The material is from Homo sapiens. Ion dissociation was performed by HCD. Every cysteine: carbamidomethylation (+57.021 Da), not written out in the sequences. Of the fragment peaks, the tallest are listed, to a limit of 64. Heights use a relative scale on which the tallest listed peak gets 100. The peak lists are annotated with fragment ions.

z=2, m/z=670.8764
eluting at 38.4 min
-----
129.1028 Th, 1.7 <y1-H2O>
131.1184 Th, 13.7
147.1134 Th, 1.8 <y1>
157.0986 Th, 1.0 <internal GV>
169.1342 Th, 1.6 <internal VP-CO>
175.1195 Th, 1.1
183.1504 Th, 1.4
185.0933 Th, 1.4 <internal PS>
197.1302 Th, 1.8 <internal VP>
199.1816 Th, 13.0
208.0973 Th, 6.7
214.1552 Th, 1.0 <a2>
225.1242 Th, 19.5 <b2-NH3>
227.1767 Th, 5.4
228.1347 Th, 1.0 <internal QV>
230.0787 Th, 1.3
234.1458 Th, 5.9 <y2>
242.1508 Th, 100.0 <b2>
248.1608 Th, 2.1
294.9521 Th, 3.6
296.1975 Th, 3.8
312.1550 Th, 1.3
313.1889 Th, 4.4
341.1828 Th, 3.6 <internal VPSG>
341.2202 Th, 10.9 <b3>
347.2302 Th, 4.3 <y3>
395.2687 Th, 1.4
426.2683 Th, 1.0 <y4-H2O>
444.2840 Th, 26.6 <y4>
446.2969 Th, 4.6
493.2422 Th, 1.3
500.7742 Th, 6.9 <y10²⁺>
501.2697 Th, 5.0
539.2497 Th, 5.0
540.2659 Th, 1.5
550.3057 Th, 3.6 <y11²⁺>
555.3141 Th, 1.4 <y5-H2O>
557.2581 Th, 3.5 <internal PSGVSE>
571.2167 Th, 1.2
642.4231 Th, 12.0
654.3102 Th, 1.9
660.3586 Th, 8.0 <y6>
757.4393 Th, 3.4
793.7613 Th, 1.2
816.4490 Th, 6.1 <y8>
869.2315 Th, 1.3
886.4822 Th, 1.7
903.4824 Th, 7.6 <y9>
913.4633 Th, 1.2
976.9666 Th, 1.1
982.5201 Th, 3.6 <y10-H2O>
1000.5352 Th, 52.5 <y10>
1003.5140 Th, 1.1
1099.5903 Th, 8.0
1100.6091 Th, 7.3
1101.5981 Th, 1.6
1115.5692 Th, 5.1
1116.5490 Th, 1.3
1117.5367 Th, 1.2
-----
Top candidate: LQVPSGVSEPISK
Conf.: very high
Modified residues: none
Formula: C59H101N15O20
Calculated monoisotopic mass: 1339.7347 Da
Share of listed intensity explained: 68%
Bonds covered: 9 of 12
Precursor neutral mass: 1339.738 Da
Residues whose order the peaks leave open: L1-Q2, G6-V7, S8-E9